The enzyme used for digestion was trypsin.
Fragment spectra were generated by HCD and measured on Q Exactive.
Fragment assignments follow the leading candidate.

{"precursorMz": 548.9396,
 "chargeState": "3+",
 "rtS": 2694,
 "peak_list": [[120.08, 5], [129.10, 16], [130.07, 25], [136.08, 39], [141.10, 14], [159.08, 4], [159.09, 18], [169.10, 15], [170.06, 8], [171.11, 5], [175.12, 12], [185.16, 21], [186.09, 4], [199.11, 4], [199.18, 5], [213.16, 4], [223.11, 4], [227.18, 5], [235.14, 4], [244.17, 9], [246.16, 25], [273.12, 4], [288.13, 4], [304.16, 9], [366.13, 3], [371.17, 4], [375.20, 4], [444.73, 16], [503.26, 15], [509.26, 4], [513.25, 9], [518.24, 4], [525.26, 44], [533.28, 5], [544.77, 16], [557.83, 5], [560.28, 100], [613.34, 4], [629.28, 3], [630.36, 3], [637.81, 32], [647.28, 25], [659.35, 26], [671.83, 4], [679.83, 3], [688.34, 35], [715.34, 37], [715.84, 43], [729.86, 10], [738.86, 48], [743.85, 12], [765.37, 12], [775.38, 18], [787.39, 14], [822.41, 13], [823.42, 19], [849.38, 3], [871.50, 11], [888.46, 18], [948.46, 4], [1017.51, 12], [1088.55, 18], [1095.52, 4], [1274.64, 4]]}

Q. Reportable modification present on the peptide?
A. Yep: carbamidomethylation on C12.

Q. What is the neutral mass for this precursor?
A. First m/z − 1.00728, then × 3: 1643.797 Da.

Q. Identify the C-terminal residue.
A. Lysine, written K.

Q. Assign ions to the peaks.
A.
738.86: y12²⁺
525.26: y13³⁺
688.34: y11²⁺
637.81: y10²⁺
647.28: y5
159.09: imm(W)
775.38: y6
888.46: y7
1088.55: y9
129.10: y1-H2O
444.73: y7²⁺
544.77: y9²⁺
169.10: b2
787.39: y13²⁺
141.10: a2
1017.51: y8
729.86: y12-H2O²⁺
244.17: y2
518.24: y4
509.26: y8²⁺
679.83: y11-NH3²⁺
629.28: y5-H2O

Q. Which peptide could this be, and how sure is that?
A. APTTWAELKENC[+57.0215]PK
P(correct): 0.99